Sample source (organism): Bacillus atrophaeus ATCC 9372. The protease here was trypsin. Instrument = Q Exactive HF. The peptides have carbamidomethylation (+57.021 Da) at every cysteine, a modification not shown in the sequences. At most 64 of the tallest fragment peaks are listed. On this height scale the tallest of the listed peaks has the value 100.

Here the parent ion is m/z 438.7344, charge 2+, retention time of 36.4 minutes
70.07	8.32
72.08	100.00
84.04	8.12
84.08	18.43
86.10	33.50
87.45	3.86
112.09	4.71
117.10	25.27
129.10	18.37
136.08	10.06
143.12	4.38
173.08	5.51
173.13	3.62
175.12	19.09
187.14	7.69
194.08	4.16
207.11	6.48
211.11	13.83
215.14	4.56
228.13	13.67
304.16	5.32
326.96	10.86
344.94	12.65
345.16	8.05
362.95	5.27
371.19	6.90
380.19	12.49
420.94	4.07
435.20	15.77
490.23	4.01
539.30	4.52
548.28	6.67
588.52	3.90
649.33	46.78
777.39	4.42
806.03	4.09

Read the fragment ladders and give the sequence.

The precursor sits at m/z 438.7344 with charge 2+, so the neutral mass is 875.454 Da.

y ions: C-terminus first, starting mass water plus a proton (19.018):
y1 175.12: +156.10 = R
y2 304.16: +129.04 = E
y3 435.20: +131.04 = M
y4 548.28: +113.08 = L/I
y5 649.33: +101.05 = T
y6 777.39: +128.06 = Q
Mass difference, last y ion to MH+: 99.07 = V

The peptide assignment is VQTIMER, for which the calculated mass is 875.453 Da. These steps cannot tell L from I.

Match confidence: very high
Assigned peaks: 175.12 (y1), 304.16 (y2), 435.20 (y3), 548.28 (y4), 649.33 (y5), 777.39 (y6), 228.13 (b2), 380.19 (y6-H2O(2+)), 211.11 (b2-NH3), 187.14 (internal-TI-CO), 215.14 (internal-TI), 72.08 (immonium V), 84.04 (immonium E-H2O), 86.10 (immonium L/I), 112.09 (immonium R-NH3)